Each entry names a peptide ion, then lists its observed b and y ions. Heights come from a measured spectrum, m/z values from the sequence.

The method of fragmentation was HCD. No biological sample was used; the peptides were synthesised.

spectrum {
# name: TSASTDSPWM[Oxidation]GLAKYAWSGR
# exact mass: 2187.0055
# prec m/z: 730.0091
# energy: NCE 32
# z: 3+
M/Z	norm. int.	ion
175.119	207	y1
189.087	674	b2
232.140	169	y2
260.124	48	b3
319.172	185	y3
347.156	145	b4
505.252	229	y4
554.799	55	y10++
576.289	333	y5
628.316	202	y11++
721.356	226	y12++
739.352	514	y6
769.882	999	y13++
813.398	707	y14++
867.447	361	y7
870.912	537	y15++
921.436	447	y16++
938.484	478	y8
964.952	495	y17++
1000.470	238	y18++
1108.590	419	y10
1255.625	52	y11
}

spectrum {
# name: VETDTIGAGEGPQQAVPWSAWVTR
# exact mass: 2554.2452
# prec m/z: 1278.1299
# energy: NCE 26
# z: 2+
M/Z	norm. int.	ion
175.119	28	y1
276.167	27	y2
375.235	51	y3
561.314	34	y4
632.352	30	y5
659.325	36	b6
719.383	50	y6
1002.516	999	y8
1005.513	36	y19++
1101.584	109	y9
1172.621	54	y10
1383.639	36	b14
1454.676	90	b15
1525.791	100	y13
1553.744	120	b16
1582.812	130	y14
1768.877	98	y16
1896.935	95	y18
}

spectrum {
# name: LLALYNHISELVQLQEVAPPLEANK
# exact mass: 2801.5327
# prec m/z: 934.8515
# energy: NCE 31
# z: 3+
M/Z	norm. int.	ion
147.113	20	y1
227.175	81	b2
261.156	40	y2
298.213	74	b3
332.193	56	y3
336.190	3	y6++
384.716	47	y7++
411.297	21	b4
420.235	4	y8++
461.235	54	y4
469.769	3	y9++
469.777	3	b8++
513.293	7	b9++
574.320	13	y5
577.814	95	b10++
598.320	29	y11++
634.356	116	b11++
671.372	80	y6
683.890	77	b12++
688.403	7	b6
747.919	73	b13++
768.425	999	y7
804.461	48	b14++
825.462	43	b7
839.462	320	y8
868.491	12	b15++
933.004	57	y17++
933.012	57	b16++
938.531	207	y9
938.546	207	b8
1025.578	26	b9
1067.573	119	y10
1154.620	114	b10
1195.632	62	y11
1196.629	32	y21++
1267.704	157	b11
1308.716	32	y12
1366.773	175	b12
1436.774	11	y13
1494.832	90	b13
1607.916	40	b14
1735.974	5	b15
}

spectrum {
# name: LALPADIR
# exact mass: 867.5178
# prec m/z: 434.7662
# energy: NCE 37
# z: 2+
M/Z	norm. int.	ion
175.119	143	y1
185.128	315	b2
286.164	216	y5++
288.203	999	y2
298.213	3	b3
342.706	1	y6++
403.230	51	y3
474.267	93	y4
571.320	330	y5
684.404	48	y6
755.441	41	y7
}